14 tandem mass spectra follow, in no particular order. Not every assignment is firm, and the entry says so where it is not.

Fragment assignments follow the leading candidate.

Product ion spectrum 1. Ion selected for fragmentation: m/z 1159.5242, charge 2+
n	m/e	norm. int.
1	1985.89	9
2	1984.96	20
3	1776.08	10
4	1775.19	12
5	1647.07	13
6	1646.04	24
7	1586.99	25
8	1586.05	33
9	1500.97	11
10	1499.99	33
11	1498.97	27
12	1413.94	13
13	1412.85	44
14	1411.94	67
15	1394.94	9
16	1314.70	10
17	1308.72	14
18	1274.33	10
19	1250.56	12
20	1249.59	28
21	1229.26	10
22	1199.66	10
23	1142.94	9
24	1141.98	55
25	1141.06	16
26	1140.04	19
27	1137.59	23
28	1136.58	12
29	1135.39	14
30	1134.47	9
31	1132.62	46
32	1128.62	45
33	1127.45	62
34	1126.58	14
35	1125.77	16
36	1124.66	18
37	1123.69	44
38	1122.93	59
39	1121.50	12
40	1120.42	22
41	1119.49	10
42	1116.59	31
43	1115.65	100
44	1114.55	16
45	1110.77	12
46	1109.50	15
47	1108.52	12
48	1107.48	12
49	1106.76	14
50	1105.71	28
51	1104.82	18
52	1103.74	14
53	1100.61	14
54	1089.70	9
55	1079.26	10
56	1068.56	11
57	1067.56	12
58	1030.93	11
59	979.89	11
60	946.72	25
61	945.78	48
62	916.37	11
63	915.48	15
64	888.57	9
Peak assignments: 1030.93 -> y19++, 1199.66 -> y11, 1314.70 -> y12, 1411.94 -> y13, 1412.85 -> y13 13C, 1498.97 -> y14, 1646.04 -> y15, 1647.07 -> y15 13C, 1775.19 -> y16, 1776.08 -> y16 13C
Assignment: ASVTALEFSPDGTM[+15.9949]FASGDQNR via the M+1 peak (fair, 75%) / something unlisted (speculative, 25%)

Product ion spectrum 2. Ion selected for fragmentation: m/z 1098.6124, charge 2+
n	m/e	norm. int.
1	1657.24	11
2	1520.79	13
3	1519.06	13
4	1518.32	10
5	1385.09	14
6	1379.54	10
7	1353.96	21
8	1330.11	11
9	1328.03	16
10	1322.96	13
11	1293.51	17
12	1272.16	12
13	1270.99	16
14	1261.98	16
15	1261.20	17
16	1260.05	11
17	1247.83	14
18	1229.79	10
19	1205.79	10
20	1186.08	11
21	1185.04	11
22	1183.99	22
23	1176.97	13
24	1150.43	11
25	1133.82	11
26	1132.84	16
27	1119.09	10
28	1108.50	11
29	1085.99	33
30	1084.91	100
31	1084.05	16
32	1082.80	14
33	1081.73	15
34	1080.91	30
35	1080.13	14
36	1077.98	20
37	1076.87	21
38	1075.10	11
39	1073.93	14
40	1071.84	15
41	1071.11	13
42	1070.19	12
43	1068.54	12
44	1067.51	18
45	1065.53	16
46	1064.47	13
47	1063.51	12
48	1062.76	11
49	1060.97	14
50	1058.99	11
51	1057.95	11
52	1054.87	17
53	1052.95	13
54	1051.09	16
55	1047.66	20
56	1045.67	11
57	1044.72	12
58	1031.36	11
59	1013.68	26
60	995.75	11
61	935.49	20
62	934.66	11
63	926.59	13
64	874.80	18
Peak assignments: 935.49 -> y21++, 995.75 -> b12-H2O, 1013.68 -> b12, 1084.91 -> y11, 1085.99 -> y11 13C, 1183.99 -> y12, 1185.04 -> y12 13C, 1270.99 -> y13, 1272.16 -> y13 13C, 1328.03 -> y14, 1385.09 -> y15, 1657.24 -> y19
Assignment: DVIIVGAGSGGSVPAQVLSTAGLK (tentative, 45%) / something unlisted (tentative, 55%)

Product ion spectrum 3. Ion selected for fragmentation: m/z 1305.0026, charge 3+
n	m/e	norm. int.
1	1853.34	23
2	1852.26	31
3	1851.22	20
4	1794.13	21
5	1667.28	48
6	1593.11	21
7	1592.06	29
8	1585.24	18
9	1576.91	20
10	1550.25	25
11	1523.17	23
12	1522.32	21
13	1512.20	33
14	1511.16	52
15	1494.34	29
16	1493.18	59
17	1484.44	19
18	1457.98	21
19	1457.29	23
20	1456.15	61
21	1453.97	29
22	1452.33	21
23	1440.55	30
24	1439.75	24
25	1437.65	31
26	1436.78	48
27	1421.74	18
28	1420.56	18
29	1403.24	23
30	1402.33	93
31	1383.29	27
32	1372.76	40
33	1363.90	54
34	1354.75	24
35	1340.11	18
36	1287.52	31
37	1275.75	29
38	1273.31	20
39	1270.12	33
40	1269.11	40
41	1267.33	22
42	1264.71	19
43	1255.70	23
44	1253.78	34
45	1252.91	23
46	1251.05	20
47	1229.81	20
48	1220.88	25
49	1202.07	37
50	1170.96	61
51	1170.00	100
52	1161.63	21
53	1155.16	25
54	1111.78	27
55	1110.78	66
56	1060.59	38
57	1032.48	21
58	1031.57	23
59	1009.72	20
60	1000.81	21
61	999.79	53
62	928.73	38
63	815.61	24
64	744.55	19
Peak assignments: 744.55 -> y7, 815.61 -> y8, 928.73 -> y9, 999.79 -> y10, 1000.81 -> y10 13C, 1009.72 -> b9, 1110.78 -> b10, 1111.78 -> b10 13C, 1170.00 -> y12, 1170.96 -> y12 13C, 1251.05 -> y13-H2O, 1264.71 -> b12, 1269.11 -> y13, 1270.12 -> y13 13C, 1340.11 -> y14, 1363.90 -> b13, 1372.76 -> b28++, 1402.33 -> y30++, 1453.97 -> y15, 1457.98 -> b30++, 1511.16 -> y16, 1512.20 -> y16 13C, 1550.25 -> b32++, 1592.06 -> b15, 1593.11 -> b15 13C, 1667.28 -> y18, 1794.13 -> b17, 1851.22 -> b18
Assignment: TPGHPENFETPGVEVTTGPLGQ[+0.9840]GVGNAVGLALAEANLAAR (fair, 70%) / something unlisted (speculative, 30%)

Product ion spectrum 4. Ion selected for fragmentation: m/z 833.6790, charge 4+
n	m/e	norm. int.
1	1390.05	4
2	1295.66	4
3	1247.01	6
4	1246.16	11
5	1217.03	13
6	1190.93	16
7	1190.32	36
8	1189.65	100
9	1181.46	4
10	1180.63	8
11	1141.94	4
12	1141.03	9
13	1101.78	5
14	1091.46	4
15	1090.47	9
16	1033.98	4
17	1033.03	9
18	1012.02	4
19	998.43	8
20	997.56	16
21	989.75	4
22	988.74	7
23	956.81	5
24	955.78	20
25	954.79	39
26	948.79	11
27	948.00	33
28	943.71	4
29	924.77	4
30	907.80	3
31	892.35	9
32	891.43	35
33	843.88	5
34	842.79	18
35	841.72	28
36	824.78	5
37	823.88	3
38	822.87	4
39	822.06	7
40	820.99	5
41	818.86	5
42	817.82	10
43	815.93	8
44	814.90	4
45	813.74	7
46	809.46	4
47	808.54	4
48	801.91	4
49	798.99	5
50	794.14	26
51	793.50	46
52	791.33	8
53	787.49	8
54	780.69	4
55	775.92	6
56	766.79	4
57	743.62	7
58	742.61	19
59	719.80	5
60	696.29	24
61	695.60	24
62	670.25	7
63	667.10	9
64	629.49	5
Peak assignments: 629.49 -> b5, 695.60 -> y12++, 742.61 -> b6, 743.62 -> b6 13C, 793.50 -> y21+++, 817.82 -> y14++, 841.72 -> b7, 842.79 -> b7 13C, 891.43 -> y15++, 954.79 -> b8, 955.78 -> b8 13C, 1090.47 -> y19++, 1141.03 -> y20++, 1295.66 -> y23++, 1390.05 -> y12
Assignment: RDEDLLVLPTDAVLFEDPGFKEHAELYAK via the M+1 peak (fair, 75%) / something unlisted (speculative, 25%)

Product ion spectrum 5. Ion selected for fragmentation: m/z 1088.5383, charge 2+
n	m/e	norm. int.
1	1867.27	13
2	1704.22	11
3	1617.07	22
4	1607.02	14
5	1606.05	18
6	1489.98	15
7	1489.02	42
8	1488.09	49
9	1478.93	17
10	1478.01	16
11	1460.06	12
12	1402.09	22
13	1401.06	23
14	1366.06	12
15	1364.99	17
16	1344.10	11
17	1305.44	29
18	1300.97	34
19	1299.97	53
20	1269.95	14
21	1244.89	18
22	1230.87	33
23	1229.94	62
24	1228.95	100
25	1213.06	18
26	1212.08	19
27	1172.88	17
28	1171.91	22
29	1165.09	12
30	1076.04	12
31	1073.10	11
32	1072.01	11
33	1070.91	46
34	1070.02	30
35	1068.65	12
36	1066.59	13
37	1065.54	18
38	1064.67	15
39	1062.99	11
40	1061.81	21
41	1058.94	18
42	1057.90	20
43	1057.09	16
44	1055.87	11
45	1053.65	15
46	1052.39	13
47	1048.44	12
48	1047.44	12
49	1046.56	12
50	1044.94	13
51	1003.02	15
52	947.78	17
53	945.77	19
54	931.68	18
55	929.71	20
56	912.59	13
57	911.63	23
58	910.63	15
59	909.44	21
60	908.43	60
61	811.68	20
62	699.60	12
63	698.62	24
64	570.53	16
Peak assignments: 570.53 -> y4, 698.62 -> y5, 699.60 -> y5 13C, 811.68 -> y6, 929.71 -> b10-H2O, 947.78 -> b10, 1057.90 -> y8, 1171.91 -> y9, 1172.88 -> y9 13C, 1228.95 -> y10, 1229.94 -> y10 13C, 1299.97 -> y11, 1300.97 -> y11 13C, 1364.99 -> b14, 1366.06 -> b14 13C, 1401.06 -> y12, 1402.09 -> y12 13C, 1478.01 -> b15, 1478.93 -> b15 13C, 1488.09 -> y13, 1489.02 -> y13 13C, 1606.05 -> b16, 1607.02 -> b16 13C
Assignment: DGSVESLSTAGNM[+15.9949]VIQFLYK via the M+1 peak (firm, 98%)

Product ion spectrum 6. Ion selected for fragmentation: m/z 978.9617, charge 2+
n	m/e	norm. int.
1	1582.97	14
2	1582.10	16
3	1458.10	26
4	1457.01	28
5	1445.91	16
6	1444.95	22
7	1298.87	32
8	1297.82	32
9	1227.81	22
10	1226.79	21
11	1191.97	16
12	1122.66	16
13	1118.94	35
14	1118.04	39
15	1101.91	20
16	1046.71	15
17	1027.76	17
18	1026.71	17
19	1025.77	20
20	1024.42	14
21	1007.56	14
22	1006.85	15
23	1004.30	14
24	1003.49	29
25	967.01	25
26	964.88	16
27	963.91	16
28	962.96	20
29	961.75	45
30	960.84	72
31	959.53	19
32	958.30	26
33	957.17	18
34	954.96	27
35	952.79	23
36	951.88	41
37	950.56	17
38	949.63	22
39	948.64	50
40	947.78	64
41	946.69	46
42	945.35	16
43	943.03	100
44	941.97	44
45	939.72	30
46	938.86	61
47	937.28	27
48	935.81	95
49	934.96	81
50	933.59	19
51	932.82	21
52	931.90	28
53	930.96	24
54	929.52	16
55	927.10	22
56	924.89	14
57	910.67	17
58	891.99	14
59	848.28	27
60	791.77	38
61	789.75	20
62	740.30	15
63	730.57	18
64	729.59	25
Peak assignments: 791.77 -> y14++, 1297.82 -> y12, 1298.87 -> y12 13C
Assignment: NFIHFASNDQWFTSGGK via the M+1 peak (speculative, 35%) / something unlisted (fair, 65%)

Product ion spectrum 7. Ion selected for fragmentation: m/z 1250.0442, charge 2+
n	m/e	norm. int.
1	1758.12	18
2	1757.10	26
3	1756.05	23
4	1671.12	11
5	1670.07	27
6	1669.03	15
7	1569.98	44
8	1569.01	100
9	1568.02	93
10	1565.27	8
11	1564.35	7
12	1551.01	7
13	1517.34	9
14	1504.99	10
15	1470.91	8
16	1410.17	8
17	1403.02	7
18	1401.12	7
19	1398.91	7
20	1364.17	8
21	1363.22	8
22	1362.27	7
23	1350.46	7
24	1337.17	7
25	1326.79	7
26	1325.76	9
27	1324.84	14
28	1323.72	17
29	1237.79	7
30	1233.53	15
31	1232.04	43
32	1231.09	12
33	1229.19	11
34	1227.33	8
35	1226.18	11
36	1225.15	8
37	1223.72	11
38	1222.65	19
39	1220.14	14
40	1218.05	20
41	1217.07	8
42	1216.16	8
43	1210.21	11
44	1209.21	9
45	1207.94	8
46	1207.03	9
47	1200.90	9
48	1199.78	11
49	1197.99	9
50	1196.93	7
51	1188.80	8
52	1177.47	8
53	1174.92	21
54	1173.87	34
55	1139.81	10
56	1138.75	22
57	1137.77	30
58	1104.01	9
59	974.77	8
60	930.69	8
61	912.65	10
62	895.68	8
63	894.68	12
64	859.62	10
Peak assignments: 859.62 -> y7, 912.65 -> b8-H2O, 930.69 -> b8, 974.77 -> y8, 1137.77 -> y9, 1138.75 -> y9 13C, 1323.72 -> y11, 1324.84 -> y11 13C, 1470.91 -> y12, 1551.01 -> y13-NH3, 1568.02 -> y13, 1569.01 -> y13 13C, 1669.03 -> y14, 1756.05 -> y15, 1757.10 -> y15 13C
Assignment: YQYSSLSTPFSVYDYDM[+15.9949]ETGK via the M+2 peak (tentative, 60%) / something unlisted (tentative, 40%)

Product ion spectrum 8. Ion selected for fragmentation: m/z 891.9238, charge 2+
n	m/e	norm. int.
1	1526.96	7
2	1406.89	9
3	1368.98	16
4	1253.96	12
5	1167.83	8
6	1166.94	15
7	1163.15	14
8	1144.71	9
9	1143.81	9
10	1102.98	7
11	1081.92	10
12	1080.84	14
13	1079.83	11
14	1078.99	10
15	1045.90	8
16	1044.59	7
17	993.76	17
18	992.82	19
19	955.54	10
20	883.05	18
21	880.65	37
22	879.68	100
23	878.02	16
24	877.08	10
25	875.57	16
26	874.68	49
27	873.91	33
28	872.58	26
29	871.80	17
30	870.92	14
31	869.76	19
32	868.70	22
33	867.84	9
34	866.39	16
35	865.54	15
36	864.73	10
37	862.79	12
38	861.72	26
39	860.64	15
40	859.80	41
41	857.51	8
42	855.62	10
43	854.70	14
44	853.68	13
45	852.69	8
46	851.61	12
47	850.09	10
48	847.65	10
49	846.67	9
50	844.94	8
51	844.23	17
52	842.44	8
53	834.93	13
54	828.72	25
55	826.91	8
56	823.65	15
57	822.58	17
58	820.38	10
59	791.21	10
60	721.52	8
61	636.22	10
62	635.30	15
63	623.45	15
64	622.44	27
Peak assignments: 622.44 -> y6, 721.52 -> y7, 822.58 -> y8, 879.68 -> y9, 880.65 -> y9 13C, 883.05 -> prec-H2O++, 992.82 -> y10, 1044.59 -> b12-H2O, 1079.83 -> y11, 1143.81 -> b13-H2O, 1144.71 -> b13-NH3, 1166.94 -> y12, 1167.83 -> y12 13C, 1253.96 -> y13, 1368.98 -> y14, 1526.96 -> y16
Assignment: AANSADSSSIGTVTTGESK (firm, 99%)

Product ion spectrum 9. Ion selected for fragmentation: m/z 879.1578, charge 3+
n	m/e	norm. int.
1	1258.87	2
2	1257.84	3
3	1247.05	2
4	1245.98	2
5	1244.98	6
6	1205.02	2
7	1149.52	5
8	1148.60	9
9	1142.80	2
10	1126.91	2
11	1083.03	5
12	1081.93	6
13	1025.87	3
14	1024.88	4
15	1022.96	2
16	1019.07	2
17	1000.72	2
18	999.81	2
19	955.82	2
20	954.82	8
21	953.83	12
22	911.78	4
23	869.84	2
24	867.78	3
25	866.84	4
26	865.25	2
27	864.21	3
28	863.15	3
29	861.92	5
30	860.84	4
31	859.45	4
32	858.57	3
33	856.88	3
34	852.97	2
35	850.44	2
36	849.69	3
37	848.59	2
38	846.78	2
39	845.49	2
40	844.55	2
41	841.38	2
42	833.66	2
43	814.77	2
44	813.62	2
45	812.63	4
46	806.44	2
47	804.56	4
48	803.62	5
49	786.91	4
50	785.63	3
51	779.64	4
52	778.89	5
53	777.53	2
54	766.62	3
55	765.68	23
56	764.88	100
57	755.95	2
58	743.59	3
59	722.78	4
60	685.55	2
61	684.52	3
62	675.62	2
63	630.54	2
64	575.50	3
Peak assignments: 812.63 -> y6, 813.62 -> y6 13C, 1024.88 -> y8, 1025.87 -> y8 13C, 1126.91 -> b10, 1148.60 -> y19++, 1205.02 -> y20++
Assignment: KPIPSIYNNVLQELLVQQHLMR via the M+2 peak (speculative, 25%) / KPIPSIYN[+0.9840]NVLQELLVQQHLMR via the M+1 peak (speculative, 20%) / KPIPSIYNN[+0.9840]VLQELLVQQHLMR via the M+1 peak (speculative, 10%) / KPIPSIYNNVLQ[+0.9840]ELLVQQHLMR via the M+1 peak (speculative, 5%) / something unlisted (tentative, 40%)
A deamidated peptide is hard to tell from a heavier isotope of the unmodified one.

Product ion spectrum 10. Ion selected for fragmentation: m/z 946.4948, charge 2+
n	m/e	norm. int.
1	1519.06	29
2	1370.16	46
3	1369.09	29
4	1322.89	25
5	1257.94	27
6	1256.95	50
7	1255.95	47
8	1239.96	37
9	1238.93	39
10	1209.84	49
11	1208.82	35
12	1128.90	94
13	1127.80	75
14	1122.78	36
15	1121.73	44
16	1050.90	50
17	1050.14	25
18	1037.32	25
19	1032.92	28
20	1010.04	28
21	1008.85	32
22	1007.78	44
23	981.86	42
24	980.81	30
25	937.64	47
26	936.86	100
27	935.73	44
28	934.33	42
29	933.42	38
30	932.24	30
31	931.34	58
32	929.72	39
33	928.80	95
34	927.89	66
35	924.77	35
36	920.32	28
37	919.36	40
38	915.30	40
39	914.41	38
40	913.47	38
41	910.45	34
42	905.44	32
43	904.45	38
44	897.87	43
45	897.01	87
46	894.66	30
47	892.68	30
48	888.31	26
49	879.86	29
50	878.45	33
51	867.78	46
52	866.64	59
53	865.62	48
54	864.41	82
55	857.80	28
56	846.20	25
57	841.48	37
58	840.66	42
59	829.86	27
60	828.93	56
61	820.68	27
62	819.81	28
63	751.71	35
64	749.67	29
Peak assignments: 749.67 -> y13++, 819.81 -> y15-H2O++, 866.64 -> y8, 910.45 -> b8, 936.86 -> prec-H2O++, 980.81 -> y9, 1127.80 -> y10, 1255.95 -> y11, 1369.09 -> y12
Assignment: YAGTEIQFNGADHILLK via the M+2 peak (fair, 65%) / YAGTEIQFN[+0.9840]GADHILLK via the M+1 peak (speculative, 35%)
A deamidated peptide is hard to tell from a heavier isotope of the unmodified one.

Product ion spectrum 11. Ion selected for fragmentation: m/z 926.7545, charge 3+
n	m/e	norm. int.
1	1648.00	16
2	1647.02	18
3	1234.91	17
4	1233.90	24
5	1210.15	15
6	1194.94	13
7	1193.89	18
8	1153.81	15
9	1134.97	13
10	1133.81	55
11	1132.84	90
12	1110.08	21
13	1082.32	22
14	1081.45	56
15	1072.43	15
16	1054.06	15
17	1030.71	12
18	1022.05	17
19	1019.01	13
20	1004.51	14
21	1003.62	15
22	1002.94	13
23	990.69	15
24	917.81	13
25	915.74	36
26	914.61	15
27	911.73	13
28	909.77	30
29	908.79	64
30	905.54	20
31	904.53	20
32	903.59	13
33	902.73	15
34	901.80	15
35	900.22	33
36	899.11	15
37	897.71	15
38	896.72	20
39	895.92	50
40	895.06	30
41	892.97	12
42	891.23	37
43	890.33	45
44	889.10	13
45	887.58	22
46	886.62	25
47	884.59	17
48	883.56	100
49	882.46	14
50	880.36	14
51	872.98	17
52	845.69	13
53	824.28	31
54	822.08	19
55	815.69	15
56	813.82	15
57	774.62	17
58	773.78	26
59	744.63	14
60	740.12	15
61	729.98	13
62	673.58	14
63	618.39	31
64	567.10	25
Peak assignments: 567.10 -> y10++, 618.39 -> b5, 673.58 -> y6, 744.63 -> y7, 773.78 -> b12++, 813.82 -> y14++, 824.28 -> b13++, 895.06 -> y15++, 990.69 -> b8, 1081.45 -> y18++, 1132.84 -> y10, 1133.81 -> y10 13C, 1153.81 -> b9, 1210.15 -> b20++, 1233.90 -> y11, 1234.91 -> y11 13C, 1647.02 -> b13, 1648.00 -> b13 13C
Assignment: NIM[+15.9949]ENPGW[+31.9898]YTQYTPYQAEIAQGR (tentative, 40%) / something unlisted (tentative, 60%)

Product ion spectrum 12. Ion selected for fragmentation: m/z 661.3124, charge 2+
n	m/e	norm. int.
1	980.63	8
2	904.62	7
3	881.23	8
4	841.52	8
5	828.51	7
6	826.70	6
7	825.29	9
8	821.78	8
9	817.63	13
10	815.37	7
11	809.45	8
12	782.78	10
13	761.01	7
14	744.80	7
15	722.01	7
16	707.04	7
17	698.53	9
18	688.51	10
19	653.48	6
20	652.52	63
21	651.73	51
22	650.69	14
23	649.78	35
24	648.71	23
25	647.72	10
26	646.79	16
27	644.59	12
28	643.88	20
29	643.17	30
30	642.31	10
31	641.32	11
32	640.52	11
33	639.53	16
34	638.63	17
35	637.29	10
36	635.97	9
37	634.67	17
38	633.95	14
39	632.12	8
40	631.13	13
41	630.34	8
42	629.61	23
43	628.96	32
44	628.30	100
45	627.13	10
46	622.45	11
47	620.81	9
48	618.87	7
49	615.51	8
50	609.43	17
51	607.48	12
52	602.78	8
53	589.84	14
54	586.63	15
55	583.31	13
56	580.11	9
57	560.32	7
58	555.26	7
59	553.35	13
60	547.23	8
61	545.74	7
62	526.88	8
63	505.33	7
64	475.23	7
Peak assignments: 505.33 -> b5, 560.32 -> y6, 652.52 -> prec-H2O++, 688.51 -> y8, 815.37 -> b9-H2O, 904.62 -> b10, 980.63 -> y10
Assignment: AAAQYEGAAAEGGR (fair, 65%) / something unlisted (speculative, 35%)

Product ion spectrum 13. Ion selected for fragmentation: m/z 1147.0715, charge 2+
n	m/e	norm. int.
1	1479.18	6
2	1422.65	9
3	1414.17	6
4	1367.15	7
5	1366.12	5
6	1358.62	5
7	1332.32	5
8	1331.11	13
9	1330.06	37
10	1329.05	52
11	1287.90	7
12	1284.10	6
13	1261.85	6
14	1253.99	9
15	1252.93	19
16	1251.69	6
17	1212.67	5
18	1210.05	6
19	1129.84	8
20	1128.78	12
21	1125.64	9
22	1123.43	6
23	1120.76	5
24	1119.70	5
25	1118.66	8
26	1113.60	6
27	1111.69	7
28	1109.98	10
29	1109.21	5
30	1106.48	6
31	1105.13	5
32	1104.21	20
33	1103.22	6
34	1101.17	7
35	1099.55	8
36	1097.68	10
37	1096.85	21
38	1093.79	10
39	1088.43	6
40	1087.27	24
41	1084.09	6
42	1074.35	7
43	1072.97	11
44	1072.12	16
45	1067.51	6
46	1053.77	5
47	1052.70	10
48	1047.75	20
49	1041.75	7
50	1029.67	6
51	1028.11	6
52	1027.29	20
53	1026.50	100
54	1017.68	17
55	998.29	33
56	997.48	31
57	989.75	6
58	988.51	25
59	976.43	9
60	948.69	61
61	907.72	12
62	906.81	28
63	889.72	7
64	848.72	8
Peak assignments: 1052.70 -> y9, 1053.77 -> y9 13C, 1099.55 -> a10, 1212.67 -> a11
Assignment: LQPGSEEWLSLYTFGTHQAK via the M+1 peak (speculative, 35%) / PVMKGTHPSPRDSHSSMAVGSK (speculative, 5%) / something unlisted (tentative, 60%)
More than one sequence is compatible with the scan.

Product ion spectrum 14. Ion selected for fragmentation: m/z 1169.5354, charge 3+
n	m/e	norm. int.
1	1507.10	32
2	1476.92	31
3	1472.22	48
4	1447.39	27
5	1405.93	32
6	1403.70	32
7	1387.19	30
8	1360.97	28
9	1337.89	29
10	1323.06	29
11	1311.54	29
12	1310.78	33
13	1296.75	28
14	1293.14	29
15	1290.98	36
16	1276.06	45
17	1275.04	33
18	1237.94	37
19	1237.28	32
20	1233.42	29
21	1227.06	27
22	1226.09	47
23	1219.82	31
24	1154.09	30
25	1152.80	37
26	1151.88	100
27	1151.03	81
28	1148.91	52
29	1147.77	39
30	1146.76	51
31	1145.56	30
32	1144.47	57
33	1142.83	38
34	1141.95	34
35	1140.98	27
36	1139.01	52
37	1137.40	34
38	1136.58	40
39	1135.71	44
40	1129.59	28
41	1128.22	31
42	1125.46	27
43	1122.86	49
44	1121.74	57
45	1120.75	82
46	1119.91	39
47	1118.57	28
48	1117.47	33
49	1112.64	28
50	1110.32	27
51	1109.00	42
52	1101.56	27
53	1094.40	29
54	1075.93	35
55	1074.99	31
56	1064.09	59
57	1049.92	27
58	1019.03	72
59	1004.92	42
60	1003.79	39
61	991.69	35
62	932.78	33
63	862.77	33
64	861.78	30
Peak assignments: 932.78 -> y16++, 1323.06 -> b23++
Assignment: KEAALVEYFM[+15.9949]DESLDELTDAVEEQSEELEK via the M+1 peak (fair, 75%) / something unlisted (speculative, 25%)

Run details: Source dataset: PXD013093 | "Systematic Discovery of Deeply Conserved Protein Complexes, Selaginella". The analysed material came from Selaginella moellendorffii. Native extract in Tris/NaCl/NP40 buffer; SEC or triple-column ion exchange (PolyWax, PolyWax, PolyCAT) HPLC fractionation; SP3 or ultrafiltration buffer exchange, reduction/alkylation, trypsin digest, C18 desalting; 75 min data-dependent LC-MS/MS on Orbitrap Fusion/Lumos. Proteins were cut into peptides with trypsin. Instrument: Orbitrap Fusion Lumos. Expect fragment mass errors of up to 0.5 m/z.